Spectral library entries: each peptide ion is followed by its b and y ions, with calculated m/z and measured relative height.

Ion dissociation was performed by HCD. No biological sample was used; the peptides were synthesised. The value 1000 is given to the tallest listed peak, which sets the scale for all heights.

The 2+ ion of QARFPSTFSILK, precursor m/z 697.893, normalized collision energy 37
1022.505 (rel. 1000) b(9)
147.113 (rel. 923) y(1)
260.197 (rel. 718) y(2)
788.405 (rel. 487) b(7)
1135.589 (rel. 449) b(10)
600.325 (rel. 256) b(5)
935.473 (rel. 244) b(8)
356.204 (rel. 192) b(3)
468.240 (rel. 141) b(8)^2
687.357 (rel. 141) b(6)
1248.674 (rel. 115) b(11)
373.281 (rel. 103) y(3)
394.706 (rel. 103) b(7)^2
511.756 (rel. 103) b(9)^2
892.514 (rel. 103) y(8)
460.313 (rel. 90) y(4)
795.461 (rel. 51) y(7)
200.103 (rel. 38) b(2)
568.298 (rel. 38) b(10)^2
708.429 (rel. 38) y(6)

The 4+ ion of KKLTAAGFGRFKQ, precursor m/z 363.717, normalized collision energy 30
129.102 (rel. 1000) b(2)^2
420.230 (rel. 790) y(7)^2
147.076 (rel. 550) y(1)
455.748 (rel. 540) y(8)^2
635.362 (rel. 520) y(5)
391.719 (rel. 280) y(6)^2
839.452 (rel. 280) y(7)
491.267 (rel. 150) y(9)^2
782.431 (rel. 140) y(6)
910.489 (rel. 140) y(8)
257.197 (rel. 110) b(2)
318.185 (rel. 100) y(5)^2
275.171 (rel. 70) y(2)
370.281 (rel. 70) b(3)
981.526 (rel. 60) y(9)
578.341 (rel. 40) y(4)
542.366 (rel. 20) b(5)

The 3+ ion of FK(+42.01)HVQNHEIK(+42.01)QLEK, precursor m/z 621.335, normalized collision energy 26
772.913 (rel. 1000) y(12)^2
318.181 (rel. 210) b(2)
704.383 (rel. 190) y(11)^2
531.759 (rel. 170) b(8)^2
737.383 (rel. 140) b(11)^2
858.447 (rel. 120) b(13)^2
800.488 (rel. 110) y(6)
929.530 (rel. 90) y(7)
455.240 (rel. 80) b(3)
673.354 (rel. 80) b(10)^2
467.238 (rel. 70) b(7)^2
687.404 (rel. 70) y(5)
147.113 (rel. 60) y(1)
654.849 (rel. 50) y(10)^2
793.926 (rel. 50) b(12)^2
533.798 (rel. 40) y(8)^2
588.301 (rel. 40) b(9)^2
276.155 (rel. 30) y(2)
517.298 (rel. 30) y(4)
590.820 (rel. 30) y(9)^2
796.410 (rel. 30) b(6)
389.239 (rel. 20) y(3)
554.309 (rel. 20) b(4)
682.367 (rel. 20) b(5)
933.469 (rel. 10) b(7)
1308.691 (rel. 10) y(10)

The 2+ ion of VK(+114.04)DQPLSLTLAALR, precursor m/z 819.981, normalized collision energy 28
1054.662 (rel. 1000) y(10)
1297.747 (rel. 630) y(12)
585.299 (rel. 210) b(4)
770.446 (rel. 210) y(13)^2
844.525 (rel. 190) y(8)
1182.720 (rel. 190) y(11)
342.214 (rel. 160) b(2)
457.241 (rel. 140) b(3)
644.409 (rel. 110) y(6)
430.277 (rel. 70) y(4)
795.436 (rel. 70) b(6)
359.240 (rel. 60) y(3)
543.361 (rel. 60) y(5)
757.493 (rel. 60) y(7)
1280.721 (rel. 60) b(11)
175.119 (rel. 50) y(1)
288.203 (rel. 50) y(2)
957.609 (rel. 50) y(9)
995.552 (rel. 40) b(8)
1209.684 (rel. 30) b(10)
682.352 (rel. 20) b(5)
882.468 (rel. 20) b(7)
1096.600 (rel. 20) b(9)

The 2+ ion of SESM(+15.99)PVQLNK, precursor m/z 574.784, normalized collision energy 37
698.420 (rel. 1000) y(6)
217.082 (rel. 560) b(2)
261.156 (rel. 260) y(2)
374.240 (rel. 250) y(3)
304.114 (rel. 240) b(3)
147.113 (rel. 170) y(1)
502.298 (rel. 170) y(4)
932.487 (rel. 100) y(8)
349.713 (rel. 70) y(6)^2
601.367 (rel. 60) y(5)
845.455 (rel. 50) y(7)

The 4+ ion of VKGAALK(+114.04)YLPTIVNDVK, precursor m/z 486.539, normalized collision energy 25
574.320 (rel. 1000) y(5)
475.251 (rel. 480) y(4)
628.872 (rel. 400) b(11)^2
246.181 (rel. 350) y(2)
687.404 (rel. 330) y(6)
529.821 (rel. 300) b(9)^2
443.256 (rel. 240) y(8)^2
540.350 (rel. 220) b(6)
685.414 (rel. 150) b(12)^2
427.266 (rel. 130) b(5)
473.279 (rel. 130) b(8)^2
287.663 (rel. 120) y(5)^2
788.451 (rel. 120) y(7)
885.504 (rel. 120) y(8)
391.748 (rel. 110) b(7)^2
1058.636 (rel. 110) b(9)
228.171 (rel. 90) b(2)
147.113 (rel. 70) y(1)
344.205 (rel. 70) y(6)^2
578.348 (rel. 70) b(10)^2
782.488 (rel. 60) b(7)
361.208 (rel. 50) y(3)
356.229 (rel. 40) b(4)
566.658 (rel. 40) b(15)^3
945.552 (rel. 40) b(8)
702.398 (rel. 30) y(11)^2
270.679 (rel. 20) b(6)^2
285.192 (rel. 20) b(3)
353.550 (rel. 20) b(9)^3
385.901 (rel. 20) b(10)^3
419.584 (rel. 20) b(11)^3
499.798 (rel. 20) y(9)^2

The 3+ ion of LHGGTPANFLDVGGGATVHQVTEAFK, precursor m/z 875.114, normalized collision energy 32
251.150 (rel. 1000) b(2)
1401.712 (rel. 480) y(14)
466.241 (rel. 390) b(5)
959.495 (rel. 390) y(8)
448.225 (rel. 370) b(9)^2
748.374 (rel. 340) b(8)
895.442 (rel. 310) b(9)
147.113 (rel. 260) y(1)
1123.553 (rel. 250) b(11)
1079.550 (rel. 240) y(21)^2
822.436 (rel. 230) y(7)
595.309 (rel. 210) y(5)
1159.611 (rel. 200) y(10)
480.251 (rel. 190) y(8)^2
701.360 (rel. 190) y(14)^2
1615.807 (rel. 180) y(16)
294.181 (rel. 170) y(2)
562.280 (rel. 160) b(11)^2
1344.691 (rel. 160) y(13)
1187.095 (rel. 150) y(24)^2
808.407 (rel. 140) y(16)^2
308.172 (rel. 130) b(3)
694.377 (rel. 130) y(6)
1058.563 (rel. 130) y(9)
365.218 (rel. 120) y(3)
750.894 (rel. 110) y(15)^2
634.331 (rel. 100) b(7)
1008.526 (rel. 100) b(10)
580.309 (rel. 90) y(10)^2
1222.621 (rel. 90) b(12)
1287.669 (rel. 90) y(12)
672.849 (rel. 80) y(13)^2
494.261 (rel. 70) y(4)
938.484 (rel. 70) y(18)^2
965.482 (rel. 70) b(20)^2
1728.891 (rel. 70) y(17)
374.690 (rel. 60) b(8)^2
697.347 (rel. 60) b(15)^2
864.949 (rel. 60) y(17)^2
1130.074 (rel. 60) y(22)^2
644.338 (rel. 50) y(12)^2
995.505 (rel. 50) y(19)^2
1065.540 (rel. 50) b(22)^2
1165.580 (rel. 50) b(24)^2
1336.664 (rel. 50) b(14)
1393.686 (rel. 50) b(15)
183.113 (rel. 40) y(3)^2
504.767 (rel. 40) b(10)^2
615.828 (rel. 40) y(11)^2
732.865 (rel. 40) b(16)^2
783.389 (rel. 40) b(17)^2
1279.643 (rel. 40) b(13)
1464.723 (rel. 40) b(16)

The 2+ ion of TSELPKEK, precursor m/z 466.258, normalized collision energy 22
501.303 (rel. 1000) y(4)
743.430 (rel. 920) y(6)
189.087 (rel. 530) b(2)
415.735 (rel. 440) y(7)^2
614.387 (rel. 440) y(5)
318.130 (rel. 390) b(3)
830.462 (rel. 240) y(7)
431.214 (rel. 190) b(4)
372.219 (rel. 160) y(6)^2
785.404 (rel. 120) b(7)
147.113 (rel. 110) y(1)
276.155 (rel. 50) y(2)
404.250 (rel. 30) y(3)

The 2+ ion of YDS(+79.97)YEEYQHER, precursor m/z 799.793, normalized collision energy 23
660.748 (rel. 1000) y(9)^2
861.385 (rel. 540) y(6)
732.342 (rel. 510) y(5)
990.428 (rel. 470) y(7)
441.220 (rel. 320) y(3)
569.279 (rel. 280) y(4)
1153.491 (rel. 280) y(8)
446.096 (rel. 180) b(3)
304.162 (rel. 170) y(2)
718.262 (rel. 150) y(10)^2
738.202 (rel. 150) b(5)
175.119 (rel. 140) y(1)
577.249 (rel. 140) y(8)^2
1295.425 (rel. 120) b(9)
867.244 (rel. 110) b(6)
1424.468 (rel. 90) b(10)
279.098 (rel. 80) b(2)
1030.308 (rel. 80) b(7)

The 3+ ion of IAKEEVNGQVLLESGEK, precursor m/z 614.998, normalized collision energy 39
420.209 (rel. 1000) y(4)
662.336 (rel. 880) y(6)
775.420 (rel. 770) y(7)
549.251 (rel. 660) y(5)
147.113 (rel. 510) y(1)
333.177 (rel. 360) y(3)
874.488 (rel. 290) y(8)
421.224 (rel. 230) b(8)^2
571.309 (rel. 200) b(5)
185.128 (rel. 190) b(2)
670.377 (rel. 190) b(6)
276.155 (rel. 130) y(2)
442.266 (rel. 130) b(4)
969.500 (rel. 120) b(9)
841.441 (rel. 100) b(8)
784.420 (rel. 60) b(7)
701.365 (rel. 50) y(13)^2
313.223 (rel. 40) b(3)
392.714 (rel. 30) b(7)^2
1002.547 (rel. 30) y(9)
1059.568 (rel. 30) y(10)
1068.568 (rel. 30) b(10)

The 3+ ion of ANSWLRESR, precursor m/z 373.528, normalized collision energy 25
467.249 (rel. 1000) y(7)^2
524.270 (rel. 640) y(8)^2
330.693 (rel. 260) y(5)^2
423.733 (rel. 160) y(6)^2
262.151 (rel. 140) y(2)
186.087 (rel. 80) b(2)
274.151 (rel. 60) y(4)^2
175.119 (rel. 20) y(1)
391.194 (rel. 20) y(3)
472.733 (rel. 20) b(8)^2